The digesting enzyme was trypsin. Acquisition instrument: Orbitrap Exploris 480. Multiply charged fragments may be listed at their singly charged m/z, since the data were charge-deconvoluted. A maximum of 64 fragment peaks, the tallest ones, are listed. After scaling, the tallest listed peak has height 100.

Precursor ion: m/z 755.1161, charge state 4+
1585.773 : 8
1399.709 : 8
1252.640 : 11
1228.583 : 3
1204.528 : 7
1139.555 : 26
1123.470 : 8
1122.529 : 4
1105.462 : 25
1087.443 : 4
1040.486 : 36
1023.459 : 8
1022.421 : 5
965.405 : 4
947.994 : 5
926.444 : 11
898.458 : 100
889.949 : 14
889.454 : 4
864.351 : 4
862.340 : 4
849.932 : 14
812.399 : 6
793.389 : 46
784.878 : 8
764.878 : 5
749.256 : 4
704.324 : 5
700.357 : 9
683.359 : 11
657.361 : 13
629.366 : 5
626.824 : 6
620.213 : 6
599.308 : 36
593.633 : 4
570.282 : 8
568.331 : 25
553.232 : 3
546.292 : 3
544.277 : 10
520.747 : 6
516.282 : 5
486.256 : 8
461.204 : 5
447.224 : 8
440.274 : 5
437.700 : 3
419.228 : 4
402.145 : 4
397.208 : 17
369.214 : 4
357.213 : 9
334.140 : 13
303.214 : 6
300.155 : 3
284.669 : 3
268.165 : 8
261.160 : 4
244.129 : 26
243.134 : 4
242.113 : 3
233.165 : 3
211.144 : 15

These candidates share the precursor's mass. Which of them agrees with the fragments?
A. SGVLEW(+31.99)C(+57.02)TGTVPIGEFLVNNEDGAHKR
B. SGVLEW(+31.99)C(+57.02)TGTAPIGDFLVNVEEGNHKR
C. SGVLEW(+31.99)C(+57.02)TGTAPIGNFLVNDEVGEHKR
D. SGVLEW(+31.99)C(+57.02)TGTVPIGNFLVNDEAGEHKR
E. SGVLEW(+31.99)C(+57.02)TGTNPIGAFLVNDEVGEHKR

A

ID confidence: good
Labelled peaks: y16^2+ = 898.458; y14^2+ = 793.389; y16^3+ = 599.308; y9 = 1040.486; b3 = 244.129; y10 = 1139.555; y5 = 568.331; b10-H2O = 1105.462; PIGE internal = 397.208; PI internal = 211.144; y15^2+ = 849.932; y16-NH3^2+ = 889.949; GEF internal = 334.140; PIGEFL internal = 657.361; y6 = 683.359; y11 = 1252.640; y8 = 926.444; PIGEF internal = 544.277; y12^2+ = 700.357; b4 = 357.213; y12 = 1399.709; y9-NH3 = 1023.459; PIG internal = 268.165; y10^2+ = 570.282; b10 = 1123.470; IGEF internal = 447.224; b5 = 486.256; y14 = 1585.773; y14-NH3^2+ = 784.878; b11-H2O = 1204.528; y9^2+ = 520.747; y7 = 812.399; y2 = 303.214; y11^2+ = 626.824; b6 = 704.324; y3 = 440.274; LEW(+31.99) internal = 461.204; y13^2+ = 764.878; y17^2+ = 947.994; b9 = 1022.421; LE internal = 243.134; y16-H2O^2+ = 889.454; b7 = 864.351; y10-NH3 = 1122.529; b8 = 965.405; FL internal = 261.160; y5^2+ = 284.669; IGE internal = 300.155; FL-CO internal = 233.165